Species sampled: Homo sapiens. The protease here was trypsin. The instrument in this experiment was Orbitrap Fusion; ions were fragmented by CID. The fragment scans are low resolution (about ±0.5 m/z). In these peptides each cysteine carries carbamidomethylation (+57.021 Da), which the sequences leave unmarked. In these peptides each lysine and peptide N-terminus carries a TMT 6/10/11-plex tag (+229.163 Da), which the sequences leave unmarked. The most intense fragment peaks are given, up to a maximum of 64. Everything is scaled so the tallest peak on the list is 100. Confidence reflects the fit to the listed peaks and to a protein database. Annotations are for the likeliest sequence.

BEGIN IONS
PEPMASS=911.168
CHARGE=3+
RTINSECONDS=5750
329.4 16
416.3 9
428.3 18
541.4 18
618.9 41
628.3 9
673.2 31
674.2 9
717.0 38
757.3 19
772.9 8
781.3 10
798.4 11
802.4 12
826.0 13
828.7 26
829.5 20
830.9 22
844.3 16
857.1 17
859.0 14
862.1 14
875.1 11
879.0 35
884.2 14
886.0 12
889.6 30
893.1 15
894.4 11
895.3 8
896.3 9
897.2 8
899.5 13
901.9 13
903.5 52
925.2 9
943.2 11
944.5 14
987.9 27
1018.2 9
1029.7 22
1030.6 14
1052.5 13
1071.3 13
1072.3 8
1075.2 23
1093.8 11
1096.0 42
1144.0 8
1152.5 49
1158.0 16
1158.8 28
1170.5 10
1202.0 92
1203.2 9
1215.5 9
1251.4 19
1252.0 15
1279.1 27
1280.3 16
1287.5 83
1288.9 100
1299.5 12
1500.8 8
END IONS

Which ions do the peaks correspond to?
329.4 (b1); 416.3 (y3); 428.3 (b2); 541.4 (b3); 628.3 (b4); 673.2 (y5); 674.2 (y5 M+1); 717.0 (y10++); 757.3 (b5); 781.3 (y11++); 802.4 (y6); 829.5 (b11++); 830.9 (y12++); 844.3 (b6); 903.5 (y7); 944.5 (y14++); 987.9 (y15++); 1018.2 (y8); 1052.5 (y16++); 1096.0 (y17++); 1152.5 (y18++); 1158.8 (b17++); 1170.5 (b9); 1202.0 (y19++); 1215.5 (b18++); 1279.1 (b19++); 1299.5 (b10)

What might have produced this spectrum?
VVLSESVQVEKGDTEQEIQR (99%)

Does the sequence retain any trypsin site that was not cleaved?
The missed-cleavage count is 1, with no cut after K11.

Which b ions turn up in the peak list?
b1, b2, b3, b4, b5, b6, b9, b10, b11, b17, b18 and b19.

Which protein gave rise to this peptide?
Periplakin (PPL, O60437), residues 1499 to 1518.

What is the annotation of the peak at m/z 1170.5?
That's b9 at m/z 1170.5, in other words the first 9 residues (VVLSESVQV), charge 1+.